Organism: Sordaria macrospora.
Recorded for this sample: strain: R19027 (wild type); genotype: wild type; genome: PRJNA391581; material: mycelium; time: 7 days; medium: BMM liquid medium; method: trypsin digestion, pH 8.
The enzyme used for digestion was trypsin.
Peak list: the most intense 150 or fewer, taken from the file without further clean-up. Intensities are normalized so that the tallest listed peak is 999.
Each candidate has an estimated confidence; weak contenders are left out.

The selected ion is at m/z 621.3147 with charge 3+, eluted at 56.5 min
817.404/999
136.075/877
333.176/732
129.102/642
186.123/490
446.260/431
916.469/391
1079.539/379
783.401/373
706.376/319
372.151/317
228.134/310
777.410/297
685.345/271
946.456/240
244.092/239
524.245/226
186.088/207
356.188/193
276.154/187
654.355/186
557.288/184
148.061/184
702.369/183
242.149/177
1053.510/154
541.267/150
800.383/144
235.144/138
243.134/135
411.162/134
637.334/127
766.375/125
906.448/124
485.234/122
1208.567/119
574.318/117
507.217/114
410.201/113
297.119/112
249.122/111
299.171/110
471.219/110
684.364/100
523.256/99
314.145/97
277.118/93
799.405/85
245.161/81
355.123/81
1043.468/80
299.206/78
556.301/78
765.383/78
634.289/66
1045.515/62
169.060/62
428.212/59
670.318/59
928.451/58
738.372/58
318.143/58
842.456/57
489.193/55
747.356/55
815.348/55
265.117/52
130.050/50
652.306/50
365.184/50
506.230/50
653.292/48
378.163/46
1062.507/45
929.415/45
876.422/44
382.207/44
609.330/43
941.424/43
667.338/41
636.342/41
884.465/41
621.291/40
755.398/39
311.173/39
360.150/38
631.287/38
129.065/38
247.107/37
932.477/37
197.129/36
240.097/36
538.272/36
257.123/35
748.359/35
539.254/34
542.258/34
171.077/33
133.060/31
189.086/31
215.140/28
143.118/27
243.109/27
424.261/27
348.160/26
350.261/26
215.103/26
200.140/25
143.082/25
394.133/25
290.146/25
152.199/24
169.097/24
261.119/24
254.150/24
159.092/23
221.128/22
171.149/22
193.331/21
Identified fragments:
130.050  y1-H2O
136.075  imm(Y)
148.061  y1
186.088  internal QG
186.123  internal GK
200.140  a3
215.103  internal VD
215.140  internal IE-CO
228.134  b3
242.149  internal LQ
243.134  internal IE
244.092  internal DQ
257.123  internal QQ
276.154  y2
299.171  internal GLQ
299.206  internal IGK
314.145  internal QGQ
333.176  y3
356.188  b4
372.151  internal DQQ
378.163  internal YVD
428.212  internal GQIE
446.260  y4
471.219  internal VDQQ
485.234  internal DQQI
523.256  b6-H2O
524.245  b6-NH3
541.267  b6
556.301  y5-H2O
557.288  y5-NH3
574.318  y5
636.342  b7-H2O
637.334  b7-NH3
654.355  b7
684.364  y6-H2O
685.345  y6-NH3
702.369  y6
755.398  a8
765.383  b8-H2O
766.375  b8-NH3
783.401  b8
799.405  y7-H2O
800.383  y7-NH3
817.404  y7
916.469  y8
928.451  b9-H2O
929.415  b9-NH3
946.456  b9
1045.515  b10
1062.507  y9-NH3
1079.539  y9
1208.567  y10
Rank 1: GGLQGQIEYVDQQIGKE - 99%
Modified residues: none; Calculated monoisotopic mass: 1860.9218 Da; Share of listed intensity explained: 69%; Bonds covered: 13 of 16; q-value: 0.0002; Protein match: Uncharacterized protein (SMACR_00508, A0A8S9A3A0); Protein positions: 57-73; Cleavage: one end was not made by the enzyme; Order not shown by the fragments: G1-L3, G5-Q6